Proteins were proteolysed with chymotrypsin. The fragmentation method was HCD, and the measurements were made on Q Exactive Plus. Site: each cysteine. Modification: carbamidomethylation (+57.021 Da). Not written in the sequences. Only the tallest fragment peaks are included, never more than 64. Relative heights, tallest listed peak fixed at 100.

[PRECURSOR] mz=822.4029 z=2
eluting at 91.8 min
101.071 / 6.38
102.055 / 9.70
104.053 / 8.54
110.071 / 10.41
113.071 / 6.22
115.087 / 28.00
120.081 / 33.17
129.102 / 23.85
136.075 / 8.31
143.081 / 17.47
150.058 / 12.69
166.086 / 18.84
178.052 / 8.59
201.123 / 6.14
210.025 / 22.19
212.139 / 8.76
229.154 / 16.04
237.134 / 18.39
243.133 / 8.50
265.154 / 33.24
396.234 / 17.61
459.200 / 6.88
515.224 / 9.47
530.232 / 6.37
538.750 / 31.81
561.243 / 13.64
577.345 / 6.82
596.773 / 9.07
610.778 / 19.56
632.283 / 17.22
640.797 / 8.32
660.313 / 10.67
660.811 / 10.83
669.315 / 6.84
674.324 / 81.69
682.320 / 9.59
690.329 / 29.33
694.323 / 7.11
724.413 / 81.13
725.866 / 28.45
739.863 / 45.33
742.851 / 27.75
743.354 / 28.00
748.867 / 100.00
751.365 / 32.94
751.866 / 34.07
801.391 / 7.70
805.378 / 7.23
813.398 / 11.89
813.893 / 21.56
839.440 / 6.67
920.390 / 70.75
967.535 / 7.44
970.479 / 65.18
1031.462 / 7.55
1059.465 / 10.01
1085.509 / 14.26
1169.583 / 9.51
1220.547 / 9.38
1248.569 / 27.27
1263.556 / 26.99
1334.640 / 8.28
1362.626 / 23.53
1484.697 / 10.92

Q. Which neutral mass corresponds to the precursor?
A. The neutral mass is 1642.791 Da, from (m/z − 1.00728) × 2.

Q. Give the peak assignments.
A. 166.086 = y1 +F; 265.154 = y2 +V; 724.413 = y6; 839.440 = y7 +D; 970.479 = y8 +M; 1085.509 = y9 +D; 1248.569 = y10 +Y; 751.365 = y12++ +PR; 143.081 = b2 +AA; 396.234 = b4 +PR; 674.324 = b6 +YD; 920.390 = b8 +MD; 538.750 = b9++ +R; 640.797 = b11++ +FG; 690.329 = b12++ +V; 739.863 = b13++ +V; 694.323 = y11-NH3++; 1484.697 = y12-NH3; 742.851 = y12-NH3++; 1059.465 = b9-NH3; 530.232 = b9-NH3++; 1263.556 = b11-NH3; 632.283 = b11-NH3++; 1362.626 = b12-NH3; 115.087 = a2; 212.139 = a3; 813.398 = prec-H2O++; 813.893 = prec-NH3++; 104.053 = imm M; 120.081 = imm F; 136.075 = imm Y; 743.354 = y12-NH3++ 13C; 751.866 = y12++ 13C

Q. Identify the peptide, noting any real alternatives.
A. AAPRYDMDRFGVVF
Probability: 99%
Runners-up: -

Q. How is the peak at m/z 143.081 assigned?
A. m/z 143.081 = b2; the first 2 residues (AA), charge 1+.

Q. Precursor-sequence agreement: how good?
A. Computed m/z 822.4036, giving -0.8 ppm error.

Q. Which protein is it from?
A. NADH dehydrogenase [ubiquinone] iron-sulfur protein 7, mitochondrial (NDUFS7, O75251), residues 97 to 110.